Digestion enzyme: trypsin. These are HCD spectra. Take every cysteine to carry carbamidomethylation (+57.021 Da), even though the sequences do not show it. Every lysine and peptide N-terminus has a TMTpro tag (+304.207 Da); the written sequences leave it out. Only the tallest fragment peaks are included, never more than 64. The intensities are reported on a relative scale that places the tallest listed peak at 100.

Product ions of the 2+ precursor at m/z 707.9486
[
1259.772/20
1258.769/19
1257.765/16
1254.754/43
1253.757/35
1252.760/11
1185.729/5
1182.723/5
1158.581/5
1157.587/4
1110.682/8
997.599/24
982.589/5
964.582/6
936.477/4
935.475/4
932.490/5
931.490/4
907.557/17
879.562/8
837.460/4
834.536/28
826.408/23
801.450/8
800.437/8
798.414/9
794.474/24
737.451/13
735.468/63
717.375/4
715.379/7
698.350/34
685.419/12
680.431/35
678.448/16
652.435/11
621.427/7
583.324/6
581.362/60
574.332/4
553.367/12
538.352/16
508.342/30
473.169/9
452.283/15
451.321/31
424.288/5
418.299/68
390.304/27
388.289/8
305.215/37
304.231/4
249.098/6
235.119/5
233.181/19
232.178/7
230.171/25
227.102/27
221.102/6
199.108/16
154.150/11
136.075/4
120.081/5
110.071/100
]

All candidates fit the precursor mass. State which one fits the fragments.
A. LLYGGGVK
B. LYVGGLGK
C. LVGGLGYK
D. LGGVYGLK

Answer: B

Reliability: confident, 99%
Peak labels:
y(1)	451.321
y(2)	508.342
y(3)	621.427
y(4)	678.448
y(5)	735.468
y(6)	834.536
y(7)	997.599
b(1)	418.299
b(2)	581.362
b(3)	680.431
b(4)	737.451
b(5)	794.474
b(6)	907.557
b(7)	964.582
a(1)	390.304
a(2)	553.367
a(3)	652.435
a(6)	879.562
imm Y	136.075
tag ion	305.215
Probable co-eluting peptide: FMDQHPEMDFSK [z=3] - y(2) 538.352, b(2) 583.324, y(3) 685.419, b(3) 698.350, b(4) 826.408, y(5) 931.490, y(7) 1157.587